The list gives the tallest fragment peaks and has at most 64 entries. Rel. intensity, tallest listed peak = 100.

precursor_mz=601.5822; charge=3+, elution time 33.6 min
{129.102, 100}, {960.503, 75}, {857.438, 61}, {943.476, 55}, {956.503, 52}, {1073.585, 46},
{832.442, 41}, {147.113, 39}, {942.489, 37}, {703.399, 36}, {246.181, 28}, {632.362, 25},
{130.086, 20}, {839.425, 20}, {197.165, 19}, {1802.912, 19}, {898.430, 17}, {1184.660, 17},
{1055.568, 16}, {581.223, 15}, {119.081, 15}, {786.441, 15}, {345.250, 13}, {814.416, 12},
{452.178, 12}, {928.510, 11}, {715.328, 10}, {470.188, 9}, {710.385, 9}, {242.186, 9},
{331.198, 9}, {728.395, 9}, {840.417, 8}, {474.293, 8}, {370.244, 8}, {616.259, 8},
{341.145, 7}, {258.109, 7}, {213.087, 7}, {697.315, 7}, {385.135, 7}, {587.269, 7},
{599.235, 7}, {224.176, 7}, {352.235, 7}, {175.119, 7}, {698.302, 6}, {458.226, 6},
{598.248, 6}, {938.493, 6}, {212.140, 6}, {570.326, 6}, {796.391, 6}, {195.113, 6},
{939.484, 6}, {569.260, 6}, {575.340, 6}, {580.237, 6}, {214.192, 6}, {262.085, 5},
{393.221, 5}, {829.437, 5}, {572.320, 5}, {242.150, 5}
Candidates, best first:
1. TC(cam)PDGDMQPHETDATK, probability 60%
Observed mass: 1801.725 Da
Identified fragments: 129.102 is y1-H2O, 130.086 is y1-NH3, 147.113 is y1, 262.085 is b2, 898.430 is y8
Apparently also in the isolation window: KIQEAGTEVVK (2+), giving 242.186 is b2, 246.181 is y2, 345.250 is y3, 370.244 is b3, 474.293 is y4, 570.326 is b5, 575.340 is y5, 632.362 is y6, 703.399 is y7, 728.395 is b7, 832.442 is y8, 857.438 is b8, 956.503 is b9, 960.503 is y9, 1055.568 is b10, 1073.585 is y10

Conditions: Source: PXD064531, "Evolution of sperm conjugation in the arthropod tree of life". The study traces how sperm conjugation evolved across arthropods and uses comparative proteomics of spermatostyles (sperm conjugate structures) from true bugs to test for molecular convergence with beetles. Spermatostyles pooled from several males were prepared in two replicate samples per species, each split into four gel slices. Recorded for this sample: organism: Cuerna striata; material: spermatostyles (pooled from several males); extract: SDS-PAGE gel slice, in-gel tryptic digest; fraction: gel slice 4. Digested with trypsin. MS used: Orbitrap Fusion Lumos.